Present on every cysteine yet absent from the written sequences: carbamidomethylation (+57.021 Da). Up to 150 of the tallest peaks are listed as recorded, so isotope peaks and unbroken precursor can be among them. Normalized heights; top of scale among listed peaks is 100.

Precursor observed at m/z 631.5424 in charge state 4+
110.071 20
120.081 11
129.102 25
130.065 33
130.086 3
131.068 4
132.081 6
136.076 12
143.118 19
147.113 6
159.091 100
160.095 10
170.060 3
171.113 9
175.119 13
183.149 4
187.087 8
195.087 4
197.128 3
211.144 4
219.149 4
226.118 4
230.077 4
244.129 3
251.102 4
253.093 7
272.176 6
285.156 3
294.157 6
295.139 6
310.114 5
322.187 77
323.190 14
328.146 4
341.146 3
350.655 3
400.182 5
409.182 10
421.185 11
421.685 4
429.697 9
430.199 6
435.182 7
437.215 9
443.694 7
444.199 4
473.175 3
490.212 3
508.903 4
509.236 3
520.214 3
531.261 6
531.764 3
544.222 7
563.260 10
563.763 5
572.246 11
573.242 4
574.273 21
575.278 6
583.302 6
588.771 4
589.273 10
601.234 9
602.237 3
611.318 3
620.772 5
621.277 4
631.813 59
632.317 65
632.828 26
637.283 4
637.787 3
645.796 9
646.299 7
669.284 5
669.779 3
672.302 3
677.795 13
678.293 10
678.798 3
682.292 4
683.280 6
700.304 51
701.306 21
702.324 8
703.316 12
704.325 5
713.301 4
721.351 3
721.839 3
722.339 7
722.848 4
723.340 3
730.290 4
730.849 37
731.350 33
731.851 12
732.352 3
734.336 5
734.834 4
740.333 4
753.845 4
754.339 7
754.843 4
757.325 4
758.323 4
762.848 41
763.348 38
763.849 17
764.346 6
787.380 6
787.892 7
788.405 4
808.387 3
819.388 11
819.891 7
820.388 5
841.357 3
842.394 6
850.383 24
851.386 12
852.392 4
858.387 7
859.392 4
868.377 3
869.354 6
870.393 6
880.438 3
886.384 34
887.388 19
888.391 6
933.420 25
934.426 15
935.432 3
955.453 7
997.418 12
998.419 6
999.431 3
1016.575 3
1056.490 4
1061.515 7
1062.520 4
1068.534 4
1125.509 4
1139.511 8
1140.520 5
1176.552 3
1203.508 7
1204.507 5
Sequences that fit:
* VGHDYQWIGLNDKM[Oxidation]FEHDFR, 0.99
Molecular formula: C114H159N31O33S | Mass error: -1.3 ppm | Explained intensity: 69% | Backbone bonds with an ion: 17 of 19 | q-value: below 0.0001 | Source protein: Versican core protein (VCAN, P13611) | Species: Homo sapiens
Matched peaks: 110.071 (imm H), 120.081 (imm F), 129.102 (a2), 136.076 (imm Y), 143.118 (int IG-CO), 159.091 (imm W), 160.095 (imm W isotope), 171.113 (int IG), 175.119 (y1), 195.087 (int GH), 230.077 (int ND), 244.129 (int DK), 253.093 (int HD), 285.156 (int GLN), 294.157 (b3), 310.114 (int GHD), 322.187 (y2), 323.190 (y2 isotope), 350.655 (b6++), 400.182 (int GLND), 409.182 (b4), 435.182 (b7-NH3++), 437.215 (y3), 443.694 (b7++), 444.199 (b7++ isotope), 473.175 (int GHDY), 490.212 (y7-H2O++), 508.903 (y12+++), 509.236 (y12+++ isotope), 531.261 (y8-CH4SO++), 531.764 (y8-CH4SO++ isotope), 563.260 (y8++), 563.763 (y8++ isotope), 572.246 (b5), 574.273 (y4), 575.278 (y4 isotope), 588.771 (y9-CH4SO++), 620.772 (y9++), 621.277 (y9++ isotope), 645.796 (y10-CH4SO++), 646.299 (y10-CH4SO++ isotope), 669.284 (y10-NH3++), 669.779 (y10-NH3++ isotope), 677.795 (y10++), 678.293 (y10++ isotope), 678.798 (y10++ 2nd isotope), 682.292 (b6-H2O), 683.280 (b6-NH3), 700.304 (b6), 701.306 (b6 isotope), 703.316 (y5), 704.325 (y5 isotope), 730.849 (y12-CH4SO++), 731.350 (y12-CH4SO++ isotope), 731.851 (y12-CH4SO++ 2nd isotope), 732.352 (y12-CH4SO++ 3rd isotope), 734.336 (y11++), 734.834 (y11++ isotope), 753.845 (y12-H2O++), 754.339 (y12-NH3++), 754.843 (y12-NH3++ isotope), 762.848 (y12++), 763.348 (y12++ isotope), 763.849 (y12++ 2nd isotope), 764.346 (y12++ 3rd isotope), 819.388 (y13++), 819.891 (y13++ isotope), 820.388 (y13++ 2nd isotope), 850.383 (y6), 851.386 (y6 isotope), 852.392 (y6 2nd isotope), 858.387 (a7), 859.392 (a7 isotope), 868.377 (b7-H2O), 869.354 (b7-NH3), 886.384 (b7), 887.388 (b7 isotope), 888.391 (b7 2nd isotope), 933.420 (y7-CH4SO), 934.426 (y7-CH4SO isotope), 935.432 (y7-CH4SO 2nd isotope), 997.418 (y7), 998.419 (y7 isotope), 1056.490 (b9), 1061.515 (y8-CH4SO), 1062.520 (y8-CH4SO isotope), 1125.509 (y8)

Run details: organism=Homo sapiens. Sample details: material: integrin adhesion complexes from keratinocytes; time: 72 h culture; extract: DTBP-crosslinked integrin adhesion complex isolation, in-gel trypsin digestion. Proteolysis: trypsin. Mass spectrometer used: Q Exactive HF.